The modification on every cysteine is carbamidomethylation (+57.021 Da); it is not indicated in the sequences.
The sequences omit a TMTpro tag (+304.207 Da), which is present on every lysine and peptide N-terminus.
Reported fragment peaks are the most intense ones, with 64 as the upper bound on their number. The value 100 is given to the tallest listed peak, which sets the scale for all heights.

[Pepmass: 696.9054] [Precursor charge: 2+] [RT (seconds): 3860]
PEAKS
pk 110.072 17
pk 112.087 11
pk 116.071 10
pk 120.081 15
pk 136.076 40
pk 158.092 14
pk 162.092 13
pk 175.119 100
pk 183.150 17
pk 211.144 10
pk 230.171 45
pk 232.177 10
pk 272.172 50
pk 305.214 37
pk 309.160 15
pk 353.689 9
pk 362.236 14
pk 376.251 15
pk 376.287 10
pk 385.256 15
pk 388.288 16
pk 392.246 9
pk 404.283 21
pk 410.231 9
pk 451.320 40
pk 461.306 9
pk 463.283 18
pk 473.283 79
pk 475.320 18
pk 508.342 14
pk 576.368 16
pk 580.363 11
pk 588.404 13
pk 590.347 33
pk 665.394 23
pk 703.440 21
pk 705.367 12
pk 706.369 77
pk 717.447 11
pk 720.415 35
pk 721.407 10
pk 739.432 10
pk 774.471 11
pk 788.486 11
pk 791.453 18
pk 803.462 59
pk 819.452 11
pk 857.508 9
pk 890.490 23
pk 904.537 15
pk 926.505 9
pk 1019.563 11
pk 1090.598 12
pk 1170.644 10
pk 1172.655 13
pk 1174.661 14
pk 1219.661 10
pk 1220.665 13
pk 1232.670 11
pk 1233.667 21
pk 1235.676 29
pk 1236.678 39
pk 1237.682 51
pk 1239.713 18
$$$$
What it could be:
1. GIDLATTLER (high, 99%)
Molecular formula: C54[13C]7H106N14[15N]2O20
Calculated mass: 1391.7945 Da
Share of listed intensity explained: 22%
Cleavages seen: 5 of 9
Measured neutral mass: 1391.796 Da
Ion assignments: y1 175.119; y7 803.462; tag ion 305.214; b3 590.347; b2 475.320; b1 362.236; y1-NH3 158.092; b5 774.471; imm R-NH3 112.087; b6-H2O 857.508

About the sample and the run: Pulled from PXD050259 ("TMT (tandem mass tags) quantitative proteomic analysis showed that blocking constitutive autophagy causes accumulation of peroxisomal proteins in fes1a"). The sample analysed here came from Arabidopsis thaliana. The study asks how autophagy contributes to acquired thermotolerance in Arabidopsis lacking the HSP70 co-chaperone FES1a. atg7 and atg7 fes1a seedlings were heat-acclimated, exposed to lethal heat stress and allowed to recover for 24 h, with unstressed seedlings as controls, in three biological replicates. Proteomes were compared by TMT quantitative proteomics. Sample details: material: seedlings; medium: MS solid medium. Proteins were proteolysed with trypsin. MS instrument: Q Exactive HF | fragmentation: HCD.